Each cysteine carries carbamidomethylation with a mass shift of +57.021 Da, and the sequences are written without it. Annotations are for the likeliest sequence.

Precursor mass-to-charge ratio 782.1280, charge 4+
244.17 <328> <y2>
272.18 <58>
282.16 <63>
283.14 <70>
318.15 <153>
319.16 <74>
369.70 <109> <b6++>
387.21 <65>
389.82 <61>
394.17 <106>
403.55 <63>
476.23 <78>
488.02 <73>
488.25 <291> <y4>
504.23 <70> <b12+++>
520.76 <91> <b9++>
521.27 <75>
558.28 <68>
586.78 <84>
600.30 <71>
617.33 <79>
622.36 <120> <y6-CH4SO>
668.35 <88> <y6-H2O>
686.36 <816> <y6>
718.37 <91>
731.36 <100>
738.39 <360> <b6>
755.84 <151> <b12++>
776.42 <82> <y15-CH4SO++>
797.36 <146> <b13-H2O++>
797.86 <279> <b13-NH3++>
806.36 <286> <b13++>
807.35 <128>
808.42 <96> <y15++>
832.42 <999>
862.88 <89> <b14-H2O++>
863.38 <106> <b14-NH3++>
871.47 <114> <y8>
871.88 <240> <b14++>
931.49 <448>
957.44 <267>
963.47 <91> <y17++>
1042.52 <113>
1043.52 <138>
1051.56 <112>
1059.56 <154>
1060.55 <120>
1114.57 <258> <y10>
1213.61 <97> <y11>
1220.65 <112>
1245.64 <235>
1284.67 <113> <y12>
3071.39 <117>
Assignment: TREITHTNSCYFTMVAVENGKPTPM(+15.99)PK (confidence 99%)
Molecular formula: C134H213N37O43S3 | Calculated mass: 3124.4780 Da | Bonds covered: 13 of 26 | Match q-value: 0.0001 | Taxon: Helicobacter pylori | Measured neutral mass: 3124.483 Da | Order not fixed by the main ion series: T1-H6, T7-S9, Y11-F12, E18-N19, G20-K21, P22-T23, P24-M25, P26-K27
Likely also present: GM(+15.99)IWQVGGTAQVDGK [z=2] - b3 318.15, y3 319.16, y6 617.33, y7 718.37, b6 731.36, y9 832.42

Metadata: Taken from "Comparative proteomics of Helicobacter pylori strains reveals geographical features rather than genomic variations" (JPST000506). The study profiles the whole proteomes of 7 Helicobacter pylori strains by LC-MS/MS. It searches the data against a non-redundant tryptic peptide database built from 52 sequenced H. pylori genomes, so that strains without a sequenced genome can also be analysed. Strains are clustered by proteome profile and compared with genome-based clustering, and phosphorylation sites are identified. Conditions of this sample: organism: Helicobacter pylori. Proteins were proteolysed with trypsin.